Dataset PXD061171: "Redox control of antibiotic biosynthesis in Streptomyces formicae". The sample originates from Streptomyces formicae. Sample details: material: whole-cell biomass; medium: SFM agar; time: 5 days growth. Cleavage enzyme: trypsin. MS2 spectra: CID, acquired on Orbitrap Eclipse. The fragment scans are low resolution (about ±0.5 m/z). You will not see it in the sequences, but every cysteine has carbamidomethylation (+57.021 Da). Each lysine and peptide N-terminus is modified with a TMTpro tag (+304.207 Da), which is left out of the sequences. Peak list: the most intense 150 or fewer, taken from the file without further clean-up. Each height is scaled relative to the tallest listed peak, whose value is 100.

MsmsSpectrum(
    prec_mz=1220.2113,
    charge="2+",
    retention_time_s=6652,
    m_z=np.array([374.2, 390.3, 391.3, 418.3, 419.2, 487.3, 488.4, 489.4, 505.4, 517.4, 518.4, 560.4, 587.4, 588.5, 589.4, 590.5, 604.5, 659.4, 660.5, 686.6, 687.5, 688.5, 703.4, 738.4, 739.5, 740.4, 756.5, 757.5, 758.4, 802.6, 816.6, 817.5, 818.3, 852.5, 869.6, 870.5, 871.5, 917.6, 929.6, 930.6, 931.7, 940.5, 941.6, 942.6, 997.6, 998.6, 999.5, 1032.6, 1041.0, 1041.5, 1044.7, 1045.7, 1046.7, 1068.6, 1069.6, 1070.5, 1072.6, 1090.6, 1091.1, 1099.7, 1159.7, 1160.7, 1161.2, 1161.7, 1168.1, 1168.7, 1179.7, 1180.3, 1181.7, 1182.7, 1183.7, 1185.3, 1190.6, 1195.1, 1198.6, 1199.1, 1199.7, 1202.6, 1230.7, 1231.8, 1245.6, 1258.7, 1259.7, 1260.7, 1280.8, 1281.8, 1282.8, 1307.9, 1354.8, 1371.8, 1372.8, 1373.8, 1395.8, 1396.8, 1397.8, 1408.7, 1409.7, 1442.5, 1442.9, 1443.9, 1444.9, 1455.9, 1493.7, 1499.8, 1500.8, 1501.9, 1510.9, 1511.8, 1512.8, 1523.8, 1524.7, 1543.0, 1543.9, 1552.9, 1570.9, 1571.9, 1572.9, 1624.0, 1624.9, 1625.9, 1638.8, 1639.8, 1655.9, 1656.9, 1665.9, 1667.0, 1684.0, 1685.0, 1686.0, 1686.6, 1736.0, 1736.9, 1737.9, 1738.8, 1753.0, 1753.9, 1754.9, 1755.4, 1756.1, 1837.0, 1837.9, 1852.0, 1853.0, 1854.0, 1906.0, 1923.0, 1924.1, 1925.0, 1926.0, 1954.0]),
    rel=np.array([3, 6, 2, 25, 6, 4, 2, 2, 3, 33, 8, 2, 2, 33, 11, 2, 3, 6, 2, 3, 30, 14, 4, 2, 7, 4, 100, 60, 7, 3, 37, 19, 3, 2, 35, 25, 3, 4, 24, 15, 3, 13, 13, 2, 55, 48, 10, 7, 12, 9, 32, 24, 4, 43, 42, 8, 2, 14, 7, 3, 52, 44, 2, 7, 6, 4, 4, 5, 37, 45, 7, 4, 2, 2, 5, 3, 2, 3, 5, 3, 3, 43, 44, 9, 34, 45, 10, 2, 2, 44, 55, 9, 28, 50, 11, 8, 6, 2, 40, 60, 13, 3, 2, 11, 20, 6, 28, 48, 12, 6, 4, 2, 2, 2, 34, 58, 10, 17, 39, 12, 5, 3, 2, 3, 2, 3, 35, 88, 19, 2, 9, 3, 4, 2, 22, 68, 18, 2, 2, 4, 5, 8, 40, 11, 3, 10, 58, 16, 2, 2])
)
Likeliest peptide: LVAVEIDDVLAGALPATIQAR [99%]
PTMs: only the fixed ones; Chemical formula: C103[13C]7H188N26[15N]2O33; Intensity explained: 49%; Bonds covered: 17 of 20; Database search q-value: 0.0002; Protein: Ribosomal RNA small subunit methyltransferase A (rsmA, A0A291Q9X8); Location: 76-96; Species: Streptomyces formicae; Residues the ladder does not order: A16-T17, Q19-R21
Peak labels:
  374.2 y3
  390.3 a1
  418.3 b1
  419.2 b1 iso1
  487.3 y4
  488.4 y4 iso1
  489.4 a2
  517.4 b2
  518.4 b2 iso1
  560.4 a3
  588.5 b3 or y5
  659.4 y6
  660.5 y6 iso1
  687.5 b4
  688.5 b4 iso1
  738.4 y7-18
  739.5 y7-17
  740.4 y7-17 iso1
  756.5 y7
  757.5 y7 iso1
  816.6 b5
  817.5 b5 iso1
  852.5 y8-17
  869.6 y8
  870.5 y8 iso1
  929.6 b6
  930.6 b6 iso1
  940.5 y9
  997.6 y10
  1044.7 b7
  1045.7 b7 iso1
  1068.6 y11
  1159.7 b8
  1160.7 b8 iso1
  1181.7 y12
  1230.7 a9
  1258.7 b9
  1280.8 y13
  1371.8 b10
  1395.8 y14
  1442.9 b11
  1499.8 b12
  1510.9 y15
  1543.0 a13
  1552.9 b13-18
  1570.9 b13
  1624.0 y16
  1684.0 b14
  1736.0 y17-17
  1736.9 y17-17 iso1
  1753.0 y17
  1852.0 y18
  1906.0 y19-17
  1923.0 y19